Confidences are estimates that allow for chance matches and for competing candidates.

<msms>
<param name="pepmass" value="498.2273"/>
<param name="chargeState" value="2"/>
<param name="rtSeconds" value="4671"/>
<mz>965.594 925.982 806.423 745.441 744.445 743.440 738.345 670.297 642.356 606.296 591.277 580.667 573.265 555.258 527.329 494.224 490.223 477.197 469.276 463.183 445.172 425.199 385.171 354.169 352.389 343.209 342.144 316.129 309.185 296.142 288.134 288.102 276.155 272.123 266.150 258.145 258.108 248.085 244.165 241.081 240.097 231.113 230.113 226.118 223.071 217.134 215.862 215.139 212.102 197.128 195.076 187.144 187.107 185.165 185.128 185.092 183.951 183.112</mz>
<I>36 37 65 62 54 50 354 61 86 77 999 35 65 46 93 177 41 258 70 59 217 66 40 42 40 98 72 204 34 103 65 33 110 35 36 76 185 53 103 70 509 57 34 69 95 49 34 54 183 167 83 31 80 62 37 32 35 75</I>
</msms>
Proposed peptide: EQFPW(+31.99)EK
Confidence: high
Close rivals: none found
Modified residues: dioxidation on W5
Precursor error: +0.4 ppm
Intensity explained: 56%
Bonds covered: 4 of 6
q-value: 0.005
Species: Chlorobaculum tepidum
Measured neutral mass: 994.440 Da
Fragment matches: 591.277 [y4] | 240.097 [b2-H2O] | 738.345 [y5] | 477.197 [y3-NH3] | 445.172 [int PW(+31.99)E] | 316.129 [int PW(+31.99)] | 258.108 [b2] | 494.224 [y3] | 276.155 [y2] | 296.142 [y4++] | 258.145 [y2-H2O] | 241.081 [b2-NH3] | 288.134 [int PW(+31.99)-CO] | 573.265 [y4-H2O] | 230.113 [a2]

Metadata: Organism of origin: Chlorobaculum tepidum TLS. Sample conditions: material: whole cell lysate; time: 40 hours post incubation. The proteins were cleaved with trypsin. The method of fragmentation was HCD.